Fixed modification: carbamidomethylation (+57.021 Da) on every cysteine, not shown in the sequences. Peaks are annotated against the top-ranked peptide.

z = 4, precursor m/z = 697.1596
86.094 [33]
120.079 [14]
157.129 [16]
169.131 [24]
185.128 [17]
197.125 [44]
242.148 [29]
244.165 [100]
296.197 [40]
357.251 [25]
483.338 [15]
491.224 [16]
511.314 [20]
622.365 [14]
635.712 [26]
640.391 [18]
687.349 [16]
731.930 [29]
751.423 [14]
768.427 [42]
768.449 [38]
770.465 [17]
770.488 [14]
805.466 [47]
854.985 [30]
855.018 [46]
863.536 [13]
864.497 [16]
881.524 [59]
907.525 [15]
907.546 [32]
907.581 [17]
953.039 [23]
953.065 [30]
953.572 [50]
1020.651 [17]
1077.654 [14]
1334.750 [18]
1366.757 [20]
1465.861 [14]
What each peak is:
244.165 → y(2)
357.251 → y(3)
770.488 → y(7)
907.546 → y(8)
731.930 → y(13)^2
805.466 → y(14)^2
854.985 → y(15)^2
953.039 → y(17)^2
635.712 → y(17)^3
185.128 → b(2)
242.148 → b(3)
511.314 → b(6)
768.427 → b(8)
881.524 → b(9)
622.365 → b(7)-H2O
864.497 → b(9)-NH3
296.197 → int PVV
86.094 → imm. L/I
120.079 → imm. F
Plausible peptides:
1. ALGLGVEQLPVVFEDVVLHQATILPK (prob. 0.90)
Elemental formula: C130H213N31O36 | Bonds covered: 12 of 25 | Species: Homo sapiens

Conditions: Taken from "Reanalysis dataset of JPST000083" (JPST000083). This one is from Homo sapiens. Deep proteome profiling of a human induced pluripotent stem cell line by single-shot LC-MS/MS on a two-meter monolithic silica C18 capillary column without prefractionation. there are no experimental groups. Conditions of this sample: strain: 414C2 induced pluripotent stem cell line; material: cells. Digestion was done with trypsin. The experiment used TripleTOF 5600 as its mass spectrometer.